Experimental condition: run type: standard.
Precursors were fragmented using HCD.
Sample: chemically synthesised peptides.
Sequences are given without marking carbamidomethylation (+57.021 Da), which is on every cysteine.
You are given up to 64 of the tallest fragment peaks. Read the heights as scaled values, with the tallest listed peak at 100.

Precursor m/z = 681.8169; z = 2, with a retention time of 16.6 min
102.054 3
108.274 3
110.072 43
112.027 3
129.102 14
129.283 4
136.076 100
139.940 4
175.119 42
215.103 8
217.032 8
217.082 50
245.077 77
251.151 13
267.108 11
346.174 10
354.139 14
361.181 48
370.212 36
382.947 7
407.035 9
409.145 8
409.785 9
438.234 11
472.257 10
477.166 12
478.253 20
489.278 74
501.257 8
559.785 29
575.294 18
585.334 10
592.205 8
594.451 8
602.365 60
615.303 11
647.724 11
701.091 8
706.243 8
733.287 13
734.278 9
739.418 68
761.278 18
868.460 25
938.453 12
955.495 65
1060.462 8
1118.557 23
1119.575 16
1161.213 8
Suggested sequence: DEYSEHLKGER (very strong, 99%)
Modified residues: none | Molecular formula: C57H87N17O22 | Monoisotopic mass: 1361.6212 Da | Precursor mass error: -1.4 ppm | Explained intensity: 80% | Backbone bonds with an ion: 8 of 10 | Order not fixed by the main ion series: D1-E2, G9-E10
Identified fragments: 175.119 = y1; 361.181 = y3; 489.278 = y4; 602.365 = y5; 739.418 = y6; 370.212 = y6^2+; 868.460 = y7; 955.495 = y8; 478.253 = y8^2+; 1118.557 = y9; 559.785 = y9^2+; 245.077 = b2; 761.278 = b6; 472.257 = y4-NH3; 585.334 = y5-NH3; 938.453 = y8-NH3; 615.303 = y10-H2O^2+; 477.166 = b4-H2O; 217.082 = a2; 251.151 = int. HL; 267.108 = int. EH; 354.139 = int. SEH; 102.054 = imm. E; 110.072 = imm. H; 136.076 = imm. Y